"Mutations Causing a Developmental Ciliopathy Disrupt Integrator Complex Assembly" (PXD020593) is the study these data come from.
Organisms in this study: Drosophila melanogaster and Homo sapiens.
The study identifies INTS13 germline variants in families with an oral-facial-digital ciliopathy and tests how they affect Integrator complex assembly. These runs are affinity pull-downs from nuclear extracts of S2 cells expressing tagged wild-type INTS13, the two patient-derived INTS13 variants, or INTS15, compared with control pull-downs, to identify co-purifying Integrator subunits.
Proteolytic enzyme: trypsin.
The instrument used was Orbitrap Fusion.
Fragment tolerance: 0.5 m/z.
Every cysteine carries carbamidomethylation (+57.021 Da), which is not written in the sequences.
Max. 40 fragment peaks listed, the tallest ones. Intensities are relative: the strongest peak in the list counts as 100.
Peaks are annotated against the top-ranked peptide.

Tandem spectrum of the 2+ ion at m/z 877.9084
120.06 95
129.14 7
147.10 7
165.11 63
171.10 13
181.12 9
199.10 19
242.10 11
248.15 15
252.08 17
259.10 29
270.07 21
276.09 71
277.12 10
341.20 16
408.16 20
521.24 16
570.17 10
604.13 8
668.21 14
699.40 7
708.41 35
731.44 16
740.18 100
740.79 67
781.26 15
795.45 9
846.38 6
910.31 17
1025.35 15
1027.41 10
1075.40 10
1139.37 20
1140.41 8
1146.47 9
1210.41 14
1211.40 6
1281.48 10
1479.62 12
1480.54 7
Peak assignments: 129.14: y1-H2O | 147.10: y1 | 248.15: y2 | 259.10: b2-NH3 | 276.09: b2 | 408.16: y3 | 521.24: y4 | 570.17: y9++ | 668.21: y5 | 731.44: y13-H2O++ | 740.18: y13++ | 781.26: y6 | 795.45: y14-H2O++ | 910.31: y7 | 1025.35: y8 | 1139.37: y9 | 1140.41: y9 isotope | 1210.41: y10 | 1211.40: y10 isotope | 1281.48: y11 | 1479.62: y13 | 1480.54: y13 isotope
Best match: FQPTAANDELM[Oxidation]LCTK
Conf.: 0.99
Modified residues: oxidation on M11 | Calculated monoisotopic mass: 1753.8015 Da | Mass error: +0.4 ppm | Backbone bonds with an ion: 12 of 14 | Taxon: Drosophila melanogaster | Order not fixed by the main ion series: F1-Q2, P3-T4